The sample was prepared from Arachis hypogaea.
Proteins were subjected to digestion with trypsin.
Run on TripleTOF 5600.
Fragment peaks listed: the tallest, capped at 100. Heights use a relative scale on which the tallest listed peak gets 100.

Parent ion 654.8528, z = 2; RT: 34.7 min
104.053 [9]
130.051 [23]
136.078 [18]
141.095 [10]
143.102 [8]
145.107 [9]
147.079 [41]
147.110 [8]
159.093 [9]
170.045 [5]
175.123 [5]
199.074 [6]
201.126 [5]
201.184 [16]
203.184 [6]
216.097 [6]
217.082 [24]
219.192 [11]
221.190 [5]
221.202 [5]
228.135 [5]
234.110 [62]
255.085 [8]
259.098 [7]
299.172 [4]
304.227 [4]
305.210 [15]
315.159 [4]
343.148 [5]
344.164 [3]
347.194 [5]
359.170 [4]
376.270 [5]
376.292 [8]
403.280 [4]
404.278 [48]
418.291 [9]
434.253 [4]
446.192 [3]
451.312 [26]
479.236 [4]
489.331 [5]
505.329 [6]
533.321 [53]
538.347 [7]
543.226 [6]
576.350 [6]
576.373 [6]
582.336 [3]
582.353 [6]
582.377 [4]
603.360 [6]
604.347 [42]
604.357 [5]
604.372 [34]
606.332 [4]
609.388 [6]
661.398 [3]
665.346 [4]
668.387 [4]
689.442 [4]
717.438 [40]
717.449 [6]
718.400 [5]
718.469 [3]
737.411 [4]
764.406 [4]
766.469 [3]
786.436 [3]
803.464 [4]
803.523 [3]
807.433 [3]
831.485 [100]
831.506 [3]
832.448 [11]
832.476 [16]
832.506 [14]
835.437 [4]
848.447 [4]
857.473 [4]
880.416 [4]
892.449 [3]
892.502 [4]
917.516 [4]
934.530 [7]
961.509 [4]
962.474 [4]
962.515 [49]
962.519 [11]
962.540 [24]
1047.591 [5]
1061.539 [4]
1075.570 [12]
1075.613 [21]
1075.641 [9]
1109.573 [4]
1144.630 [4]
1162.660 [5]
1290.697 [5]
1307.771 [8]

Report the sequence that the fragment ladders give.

The uncharged mass of the precursor at m/z 654.8528 (2+) is 1307.691 Da.

y series, read from the C-terminus, starting from water plus a proton (19.018):
y1 147.079: +128.061 = Q
y2 234.110: +87.031 = S
y3 347.194: +113.084 = L/I
Intact peptide (MH+) less the final y ion: 961.50 = a gap of unknown composition

b series (read from the N-terminus; start 1.007, a proton):
b1 404.278: +403.271 = V with the terminal +304.21
b2 533.321: +129.043 = E
b3 604.357: +71.036 = A
b4 717.449: +113.092 = L/I
b5 831.485: +114.036 = N
b6 962.519: +131.034 = M
b7 1075.613: +113.094 = L/I
b8 1162.660: +87.047 = S
Going from the last b ion to the whole peptide (MH+ minus water): 128.03 = Q

We match the spectrum to (itraq8)-VEAINMLSQ, calculated mass 1307.706 Da. The steps do not tell L from I, so the letters chosen there are not shown by the ladders.

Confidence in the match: 0.99
Marked peaks:
m/z 147.079: y1
m/z 234.110: y2
m/z 347.194: y3
m/z 404.278: b1
m/z 533.321: b2
m/z 604.357: b3
m/z 717.449: b4
m/z 831.485: b5
m/z 962.519: b6
m/z 1075.613: b7
m/z 1162.660: b8
m/z 130.051: y1-NH3
m/z 216.097: y2-H2O
m/z 217.082: y2-NH3
m/z 1144.630: b8-H2O
m/z 376.292: a1
m/z 505.329: a2
m/z 576.373: a3
m/z 934.530: a6
m/z 228.135: IN internal
m/z 299.172: AIN internal
m/z 104.053: imm M
m/z 305.210: tag ion